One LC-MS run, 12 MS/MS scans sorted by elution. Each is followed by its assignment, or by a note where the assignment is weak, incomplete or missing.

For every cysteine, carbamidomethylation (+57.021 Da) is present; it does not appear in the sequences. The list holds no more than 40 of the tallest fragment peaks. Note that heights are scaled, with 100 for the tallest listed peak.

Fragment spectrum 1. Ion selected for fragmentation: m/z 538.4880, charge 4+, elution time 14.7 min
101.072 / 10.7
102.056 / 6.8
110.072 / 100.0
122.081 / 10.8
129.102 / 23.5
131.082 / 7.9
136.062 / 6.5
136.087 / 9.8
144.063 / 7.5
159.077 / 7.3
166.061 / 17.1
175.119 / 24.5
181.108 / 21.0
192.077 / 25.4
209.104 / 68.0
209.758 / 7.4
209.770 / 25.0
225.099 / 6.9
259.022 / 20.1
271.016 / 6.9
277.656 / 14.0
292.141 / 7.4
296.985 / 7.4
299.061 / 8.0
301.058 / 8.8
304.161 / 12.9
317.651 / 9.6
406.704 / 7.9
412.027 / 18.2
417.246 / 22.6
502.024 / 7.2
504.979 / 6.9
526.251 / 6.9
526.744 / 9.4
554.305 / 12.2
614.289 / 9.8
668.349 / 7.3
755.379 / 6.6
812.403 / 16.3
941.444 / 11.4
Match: AHM(ox)GTASDHSAQEGSNHLER, probability 98%
Mods: oxidation on M3
Precursor error: +1.6 ppm
Observed mass: 2149.923 Da
Fragment ions: 110.072: Imm-H | 209.104: b2 | 175.119: y1 | 417.246: y3 | 181.108: a2 | 812.403: y7 | 277.656: y4^2 | 304.161: y2 | 554.305: y4 | 941.444: y8 | 101.072: Imm-Q | 614.289: y11^2 | 526.744: y9-17^2 | 406.704: y7^2 | 131.082: internal GT-28 | 292.141: b3-64 | 668.349: y5 | 159.077: internal GT | 225.099: internal HS | 526.251: y9-18^2 | 102.056: Imm-E | 755.379: y6

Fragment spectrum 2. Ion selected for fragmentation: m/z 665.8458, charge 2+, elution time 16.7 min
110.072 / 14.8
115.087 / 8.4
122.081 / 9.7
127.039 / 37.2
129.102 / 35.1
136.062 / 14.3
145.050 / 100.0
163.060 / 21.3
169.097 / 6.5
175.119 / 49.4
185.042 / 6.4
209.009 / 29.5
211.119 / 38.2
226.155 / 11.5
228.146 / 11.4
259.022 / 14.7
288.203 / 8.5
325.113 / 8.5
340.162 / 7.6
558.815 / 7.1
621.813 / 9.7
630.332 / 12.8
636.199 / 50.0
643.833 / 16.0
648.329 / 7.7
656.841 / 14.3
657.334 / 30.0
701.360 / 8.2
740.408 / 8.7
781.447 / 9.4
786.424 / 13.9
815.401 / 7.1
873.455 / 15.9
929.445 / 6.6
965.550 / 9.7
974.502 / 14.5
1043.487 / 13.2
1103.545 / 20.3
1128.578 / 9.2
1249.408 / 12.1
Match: ARETSGVNNNIR, probability 99%
Mods: none
Precursor error: +1.6 ppm
Observed mass: 1329.677 Da
Fragment ions: 175.119: y1 | 211.119: b2-17 | 657.334: parent-17^2 | 1103.545: y10 | 873.455: y8 | 974.502: y9 | 656.841: parent-18^2 | 786.424: y7 | 1043.487: b10 | 630.332: y5 | 228.146: b2 | 621.813: y11-17^2 | 288.203: y2 | 701.360: b7 | 340.162: b3-17 | 815.401: b8 | 929.445: b9

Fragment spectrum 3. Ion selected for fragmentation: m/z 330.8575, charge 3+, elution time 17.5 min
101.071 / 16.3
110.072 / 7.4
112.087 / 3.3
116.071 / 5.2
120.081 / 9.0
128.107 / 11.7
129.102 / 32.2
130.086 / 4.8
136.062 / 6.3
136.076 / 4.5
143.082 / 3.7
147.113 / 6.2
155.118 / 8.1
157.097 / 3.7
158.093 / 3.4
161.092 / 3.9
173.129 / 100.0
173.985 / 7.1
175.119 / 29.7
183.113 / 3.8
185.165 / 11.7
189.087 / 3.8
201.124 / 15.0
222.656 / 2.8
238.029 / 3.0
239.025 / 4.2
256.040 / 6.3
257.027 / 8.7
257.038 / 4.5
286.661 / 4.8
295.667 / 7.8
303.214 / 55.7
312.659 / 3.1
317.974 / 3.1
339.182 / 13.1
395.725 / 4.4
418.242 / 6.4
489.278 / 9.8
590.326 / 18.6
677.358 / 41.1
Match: TVISTADKR, probability 99%
Mods: none
Precursor error: +0.1 ppm
Observed mass: 989.551 Da
Fragment ions: 173.129: a2 | 303.214: y2 | 677.358: y6 | 175.119: y1 | 590.326: y5 | 201.124: b2 | 339.182: y6^2 | 489.278: y4 | 295.667: y5^2 | 418.242: y3 | 286.661: y5-18^2 | 395.725: y7^2 | 161.092: internal ST-28 | 183.113: b2-18 | 189.087: internal ST | 158.093: y1-17 | 112.087: Imm-R-17

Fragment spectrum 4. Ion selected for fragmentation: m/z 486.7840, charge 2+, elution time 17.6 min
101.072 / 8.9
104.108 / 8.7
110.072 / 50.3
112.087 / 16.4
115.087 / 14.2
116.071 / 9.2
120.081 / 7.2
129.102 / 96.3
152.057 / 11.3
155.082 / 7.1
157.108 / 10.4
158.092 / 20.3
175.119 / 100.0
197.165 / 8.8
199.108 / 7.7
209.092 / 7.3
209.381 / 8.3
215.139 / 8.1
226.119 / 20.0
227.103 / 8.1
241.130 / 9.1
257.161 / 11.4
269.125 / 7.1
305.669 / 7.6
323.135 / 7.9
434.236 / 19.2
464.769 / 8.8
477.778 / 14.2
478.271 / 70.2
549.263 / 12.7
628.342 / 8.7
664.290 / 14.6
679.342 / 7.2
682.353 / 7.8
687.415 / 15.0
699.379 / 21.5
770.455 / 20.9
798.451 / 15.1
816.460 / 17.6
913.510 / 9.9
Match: RELGGAITR, probability 60%; else RELKAEAR, probability 25%; else RSAALEAVR, probability 5%
Observed mass: 971.553 Da
Fragment ions for the first candidate: 175.119: y1 | 478.271: parent-17^2 | 770.455: a8 | 158.092: y1-17 | 816.460: y8 | 112.087: Imm-R-17 | 798.451: b8 | 687.415: y7 | 477.778: parent-18^2 | 157.108: y1-18 | 269.125: b2-17

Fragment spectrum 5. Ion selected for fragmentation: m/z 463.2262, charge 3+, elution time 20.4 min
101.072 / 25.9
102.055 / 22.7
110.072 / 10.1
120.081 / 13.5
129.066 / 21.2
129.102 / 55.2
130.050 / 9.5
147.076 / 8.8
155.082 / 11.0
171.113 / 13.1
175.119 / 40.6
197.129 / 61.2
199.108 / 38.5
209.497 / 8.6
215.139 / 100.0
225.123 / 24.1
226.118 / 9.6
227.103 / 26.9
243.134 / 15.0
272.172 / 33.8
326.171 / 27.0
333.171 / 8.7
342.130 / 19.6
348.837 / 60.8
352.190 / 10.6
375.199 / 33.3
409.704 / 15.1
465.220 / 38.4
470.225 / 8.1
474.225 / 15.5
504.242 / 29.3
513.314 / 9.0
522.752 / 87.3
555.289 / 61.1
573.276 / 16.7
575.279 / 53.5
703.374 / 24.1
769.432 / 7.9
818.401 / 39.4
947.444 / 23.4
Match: EITPEDKAEAER, probability 90%
Mods: none
Precursor error: -4.3 ppm
Observed mass: 1386.657 Da
Fragment ions: 215.139: a2 | 522.752: y9^2 | 348.837: y9^3 | 575.279: y5 | 175.119: y1 | 818.401: y7 | 199.108: internal TP | 465.220: y8-18^2 | 375.199: y3 | 504.242: y4 | 326.171: b3-18 | 227.103: internal PE | 225.123: b2-18 | 703.374: y6 | 947.444: y8 | 102.055: a1 | 342.130: internal PED | 573.276: y10^2 | 474.225: y8^2 | 409.704: y7^2 | 243.134: b2 | 171.113: internal TP-28 | 352.190: y6^2 | 470.225: internal PEDK

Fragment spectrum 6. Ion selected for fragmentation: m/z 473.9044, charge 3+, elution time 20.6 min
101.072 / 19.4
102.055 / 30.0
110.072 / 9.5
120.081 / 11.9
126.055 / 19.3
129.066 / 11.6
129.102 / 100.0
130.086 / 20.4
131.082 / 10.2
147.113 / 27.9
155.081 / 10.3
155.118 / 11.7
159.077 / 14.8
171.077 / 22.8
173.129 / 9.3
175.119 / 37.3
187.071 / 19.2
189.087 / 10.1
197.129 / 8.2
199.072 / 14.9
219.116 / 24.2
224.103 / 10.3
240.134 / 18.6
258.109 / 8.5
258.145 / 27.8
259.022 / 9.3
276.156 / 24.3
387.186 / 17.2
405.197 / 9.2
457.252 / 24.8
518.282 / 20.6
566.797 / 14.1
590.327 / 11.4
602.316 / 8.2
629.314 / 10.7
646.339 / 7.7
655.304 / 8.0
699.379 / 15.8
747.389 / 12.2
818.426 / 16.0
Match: ESAGEKATQLEEK, probability 99%
Mods: none
Precursor error: +1.7 ppm
Observed mass: 1418.691 Da
Fragment ions: 129.102: y1-18 | 102.055: a1 | 147.113: y1 | 258.145: y2-18 | 276.156: y2 | 518.282: y4 | 130.086: y1-17 | 101.072: Imm-Q | 387.186: y3-18 | 818.426: y7 | 199.072: b2-18 | 566.797: y10^2 | 747.389: y6 | 629.314: y5-17 | 189.087: a2 | 405.197: y3 | 258.109: internal AGE | 602.316: y11^2 | 655.304: b7-18 | 646.339: y5

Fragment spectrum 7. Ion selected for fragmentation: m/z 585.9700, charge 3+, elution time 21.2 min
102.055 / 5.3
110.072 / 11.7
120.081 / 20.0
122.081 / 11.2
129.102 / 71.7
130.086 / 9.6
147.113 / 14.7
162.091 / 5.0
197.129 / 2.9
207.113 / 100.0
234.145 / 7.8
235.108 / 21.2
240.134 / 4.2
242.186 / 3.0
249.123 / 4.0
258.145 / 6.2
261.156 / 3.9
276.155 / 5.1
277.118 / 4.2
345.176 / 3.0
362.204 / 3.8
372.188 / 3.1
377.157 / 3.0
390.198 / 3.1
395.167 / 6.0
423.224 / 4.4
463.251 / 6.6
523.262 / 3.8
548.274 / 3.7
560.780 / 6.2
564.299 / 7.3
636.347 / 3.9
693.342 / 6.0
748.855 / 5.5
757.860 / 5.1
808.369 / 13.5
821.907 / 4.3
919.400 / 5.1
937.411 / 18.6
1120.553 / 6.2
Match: LKEQHPDKEEVFEK, probability 99%
Mods: none
Precursor error: +2.4 ppm
Observed mass: 1754.888 Da
Fragment ions: 129.102: y1-18 | 120.081: Imm-F | 147.113: y1 | 110.072: Imm-H | 130.086: y1-17 | 1120.553: y9 | 560.780: y9^2 | 258.145: y2-18 | 693.342: y11^2 | 395.167: internal EQH | 748.855: y12-18^2 | 102.055: Imm-E | 757.860: y12^2 | 276.155: y2 | 423.224: y3 | 821.907: y13^2 | 636.347: b5 | 523.262: internal KEQH | 548.274: y13^3 | 377.157: internal EQH-18 | 242.186: b2
Apparently also in the isolation window: SFEDETTQSK (2+, m/z 586.26): 234.145: y2 | 235.108: b2 | 362.204: y3 | 463.251: y4 | 564.299: y5 | 808.369: y7 | 937.411: y8

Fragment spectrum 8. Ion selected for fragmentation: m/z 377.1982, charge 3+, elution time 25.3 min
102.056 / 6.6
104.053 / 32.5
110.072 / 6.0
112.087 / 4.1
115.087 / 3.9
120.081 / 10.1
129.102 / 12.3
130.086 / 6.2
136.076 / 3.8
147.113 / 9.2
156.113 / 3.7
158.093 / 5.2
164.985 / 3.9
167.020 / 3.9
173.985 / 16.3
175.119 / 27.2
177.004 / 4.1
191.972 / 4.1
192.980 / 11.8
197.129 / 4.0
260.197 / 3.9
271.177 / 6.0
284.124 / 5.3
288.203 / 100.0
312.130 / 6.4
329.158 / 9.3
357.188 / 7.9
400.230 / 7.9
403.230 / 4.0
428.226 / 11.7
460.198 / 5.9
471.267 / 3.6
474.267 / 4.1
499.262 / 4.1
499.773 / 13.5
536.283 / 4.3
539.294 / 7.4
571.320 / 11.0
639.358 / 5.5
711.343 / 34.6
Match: MGDRVPADIR, probability 99%
Mods: none
Precursor error: +1.6 ppm
Observed mass: 1128.573 Da
Fragment ions: 288.203: y2 | 104.053: Imm-M | 175.119: y1 | 499.773: y9^2 | 428.226: internal GDRV | 571.320: y5 | 329.158: internal GDR | 271.177: y2-17 | 460.198: b4 | 284.124: internal PAD | 158.093: y1-17 | 112.087: Imm-R-17 | 474.267: y4 | 197.129: internal VP | 403.230: y3 | 471.267: y8^2

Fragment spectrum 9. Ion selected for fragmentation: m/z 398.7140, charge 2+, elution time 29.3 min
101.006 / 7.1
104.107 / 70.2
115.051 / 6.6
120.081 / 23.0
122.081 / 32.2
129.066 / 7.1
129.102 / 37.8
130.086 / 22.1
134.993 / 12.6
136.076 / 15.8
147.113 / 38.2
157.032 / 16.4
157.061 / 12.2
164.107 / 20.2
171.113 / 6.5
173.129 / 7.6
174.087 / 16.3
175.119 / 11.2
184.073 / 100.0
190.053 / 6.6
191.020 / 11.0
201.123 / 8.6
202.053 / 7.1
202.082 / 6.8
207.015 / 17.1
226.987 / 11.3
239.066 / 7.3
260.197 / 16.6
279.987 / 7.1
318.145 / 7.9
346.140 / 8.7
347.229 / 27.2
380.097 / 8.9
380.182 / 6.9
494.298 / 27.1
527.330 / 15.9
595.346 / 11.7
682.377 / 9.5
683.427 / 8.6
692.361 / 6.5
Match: NSTFSLK, probability 99%
Mods: none
Precursor error: +1.0 ppm
Observed mass: 795.413 Da
Fragment ions: 184.073: b2-18 | 147.113: y1 | 129.102: y1-18 | 347.229: y3 | 494.298: y4 | 120.081: Imm-F | 130.086: y1-17 | 260.197: y2 | 174.087: a2 | 595.346: y5 | 682.377: y6 | 201.123: internal SL | 173.129: internal SL-28 | 202.082: b2

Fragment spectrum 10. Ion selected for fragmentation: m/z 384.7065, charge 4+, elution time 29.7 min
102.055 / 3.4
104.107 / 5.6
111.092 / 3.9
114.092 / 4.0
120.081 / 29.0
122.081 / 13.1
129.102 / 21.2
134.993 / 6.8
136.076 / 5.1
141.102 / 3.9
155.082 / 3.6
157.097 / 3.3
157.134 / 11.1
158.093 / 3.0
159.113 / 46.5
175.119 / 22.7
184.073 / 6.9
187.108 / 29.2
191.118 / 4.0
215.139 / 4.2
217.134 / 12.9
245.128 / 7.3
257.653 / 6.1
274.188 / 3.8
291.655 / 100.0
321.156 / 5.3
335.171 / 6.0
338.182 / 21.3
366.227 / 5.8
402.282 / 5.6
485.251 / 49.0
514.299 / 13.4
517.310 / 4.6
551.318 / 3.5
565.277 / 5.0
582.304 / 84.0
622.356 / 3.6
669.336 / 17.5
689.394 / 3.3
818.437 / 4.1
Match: ALEEFKETADKVR, probability 90%
Mods: none
Precursor error: -1.4 ppm
Observed mass: 1534.797 Da
Fragment ions: 120.081: Imm-F | 175.119: y1 | 157.134: a2 | 402.282: y3 | 517.310: y4 | 818.437: y7 | 274.188: y2 | 102.055: Imm-E | 689.394: y6 | 158.093: y1-17

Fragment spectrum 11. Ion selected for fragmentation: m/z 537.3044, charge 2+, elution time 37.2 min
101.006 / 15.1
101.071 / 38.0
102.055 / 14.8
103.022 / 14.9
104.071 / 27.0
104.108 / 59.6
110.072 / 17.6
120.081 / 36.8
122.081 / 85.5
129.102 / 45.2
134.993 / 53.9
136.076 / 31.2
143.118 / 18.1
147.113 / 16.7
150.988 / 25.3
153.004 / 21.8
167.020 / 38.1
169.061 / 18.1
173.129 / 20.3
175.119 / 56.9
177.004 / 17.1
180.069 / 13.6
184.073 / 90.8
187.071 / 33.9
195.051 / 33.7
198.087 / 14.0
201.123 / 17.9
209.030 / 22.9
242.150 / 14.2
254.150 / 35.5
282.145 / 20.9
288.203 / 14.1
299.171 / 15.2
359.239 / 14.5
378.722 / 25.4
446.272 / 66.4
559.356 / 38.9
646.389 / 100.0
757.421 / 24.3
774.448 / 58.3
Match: EGIQSISALR, probability 99%
Mods: none
Precursor error: +6.1 ppm
Observed mass: 1072.594 Da
Fragment ions: 646.389: y6 | 446.272: y4 | 774.448: y7 | 175.119: y1 | 559.356: y5 | 101.071: Imm-Q | 187.071: b2 | 378.722: y7-18^2 | 757.421: y7-17 | 282.145: b3-18 | 169.061: b2-18 | 299.171: internal GIQ | 102.055: a1 | 359.239: y3 | 288.203: y2

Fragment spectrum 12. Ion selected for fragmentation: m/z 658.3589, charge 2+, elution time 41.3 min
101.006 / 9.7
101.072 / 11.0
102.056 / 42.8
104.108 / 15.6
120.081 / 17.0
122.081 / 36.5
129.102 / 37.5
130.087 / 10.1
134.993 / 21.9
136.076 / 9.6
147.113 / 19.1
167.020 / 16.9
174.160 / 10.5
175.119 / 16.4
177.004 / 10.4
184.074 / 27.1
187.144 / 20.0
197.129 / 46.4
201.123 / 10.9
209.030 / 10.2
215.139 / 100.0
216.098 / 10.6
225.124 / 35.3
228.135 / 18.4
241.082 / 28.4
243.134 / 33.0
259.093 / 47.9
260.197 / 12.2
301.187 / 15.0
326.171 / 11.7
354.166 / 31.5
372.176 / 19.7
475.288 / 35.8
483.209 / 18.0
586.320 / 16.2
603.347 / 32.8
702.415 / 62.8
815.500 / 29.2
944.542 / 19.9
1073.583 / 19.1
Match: ELEEIVQSQLK, probability 99%
Mods: none
Precursor error: +0.1 ppm
Observed mass: 1314.703 Da
Fragment ions: 215.139: a2 | 702.415: y6 | 259.093: internal EE | 102.056: a1 | 129.102: y1-18 | 475.288: y4 | 225.124: b2-18 | 243.134: b2 | 603.347: y5 | 354.166: b3-18 | 815.500: y7 | 241.082: internal EE-18 | 944.542: y8 | 372.176: b3 | 1073.583: y9 | 147.113: y1 | 228.135: internal VQ | 483.209: b4-18 | 586.320: y5-17 | 260.197: y2 | 101.072: Imm-Q | 216.098: internal QS | 130.087: y1-17

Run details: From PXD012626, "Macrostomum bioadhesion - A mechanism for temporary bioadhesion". The sample originates from Macrostomum lignano. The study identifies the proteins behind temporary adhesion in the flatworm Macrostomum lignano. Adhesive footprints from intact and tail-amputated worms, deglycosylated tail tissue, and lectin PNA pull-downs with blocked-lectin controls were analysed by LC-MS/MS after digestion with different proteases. Sample conditions: strain: DV1. Proteins were proteolysed with trypsin. Acquisition details: instrument Q Exactive, fragmentation HCD.